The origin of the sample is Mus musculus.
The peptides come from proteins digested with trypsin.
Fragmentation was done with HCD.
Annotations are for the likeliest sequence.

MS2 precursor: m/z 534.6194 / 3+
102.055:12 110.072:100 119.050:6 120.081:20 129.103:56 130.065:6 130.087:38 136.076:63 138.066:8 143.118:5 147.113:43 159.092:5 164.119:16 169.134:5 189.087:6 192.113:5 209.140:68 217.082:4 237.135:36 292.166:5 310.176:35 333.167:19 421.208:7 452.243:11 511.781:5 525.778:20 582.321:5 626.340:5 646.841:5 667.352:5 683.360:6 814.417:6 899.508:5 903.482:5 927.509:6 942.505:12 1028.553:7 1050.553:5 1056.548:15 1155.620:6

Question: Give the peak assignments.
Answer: 147.113 -> y1 +K | 310.176 -> y2 +Y | 626.340 -> y10²⁺ | 683.360 -> y11²⁺ +N | 237.135 -> b2 +HV | 903.482 -> b8 | 452.243 -> b8²⁺ | 1050.553 -> b9 +F | 525.778 -> b9²⁺ | 582.321 -> b10²⁺ +I | 646.841 -> b11²⁺ +E | 129.103 -> y1-H2O | 130.087 -> y1-NH3 | 292.166 -> y2-H2O | 421.208 -> y3-H2O | 333.167 -> b3-H2O | 209.140 -> a2 | 102.055 -> imm(E) | 110.072 -> imm(H) | 120.081 -> imm(F) | 136.076 -> imm(Y)

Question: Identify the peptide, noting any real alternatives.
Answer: HVNPGRLEFIEYK
Est. probability: 99%
Next best: n/a

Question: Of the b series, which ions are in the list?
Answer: b2, b8, b9, b10 and b11.